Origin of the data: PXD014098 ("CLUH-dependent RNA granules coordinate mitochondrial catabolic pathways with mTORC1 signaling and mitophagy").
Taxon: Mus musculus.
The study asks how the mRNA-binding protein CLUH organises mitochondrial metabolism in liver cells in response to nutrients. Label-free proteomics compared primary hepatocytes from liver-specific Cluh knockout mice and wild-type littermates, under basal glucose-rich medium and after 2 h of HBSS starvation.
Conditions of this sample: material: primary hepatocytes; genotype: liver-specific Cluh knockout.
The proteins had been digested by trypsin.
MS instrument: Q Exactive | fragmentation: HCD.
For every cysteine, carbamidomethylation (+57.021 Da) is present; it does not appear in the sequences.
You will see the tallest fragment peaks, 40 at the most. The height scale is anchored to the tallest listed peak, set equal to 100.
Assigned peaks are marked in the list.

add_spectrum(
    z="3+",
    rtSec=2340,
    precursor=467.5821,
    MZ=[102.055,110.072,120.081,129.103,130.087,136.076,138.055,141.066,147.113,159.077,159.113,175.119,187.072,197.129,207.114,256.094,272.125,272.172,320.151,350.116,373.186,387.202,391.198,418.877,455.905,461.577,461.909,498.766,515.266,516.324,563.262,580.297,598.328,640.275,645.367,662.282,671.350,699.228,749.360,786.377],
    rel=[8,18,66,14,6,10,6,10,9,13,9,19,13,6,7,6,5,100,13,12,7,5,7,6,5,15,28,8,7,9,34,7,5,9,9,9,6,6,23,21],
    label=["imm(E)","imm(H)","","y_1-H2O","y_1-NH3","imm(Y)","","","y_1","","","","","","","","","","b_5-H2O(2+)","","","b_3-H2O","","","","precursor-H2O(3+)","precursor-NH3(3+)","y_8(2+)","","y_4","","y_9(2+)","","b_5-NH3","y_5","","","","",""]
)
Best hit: QLYHDVENVRK, very high, 99%
Modifications: none | Mass error: +2.6 ppm | Bonds covered: 5 of 10 | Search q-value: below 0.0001 | Source protein: ELMO domain-containing protein 2 (Elmod2, Q8BGF6) | Location: 107-117 | Species: Mus musculus | Order not fixed by the main ion series: Q1-L2, H4-V6, N8-R10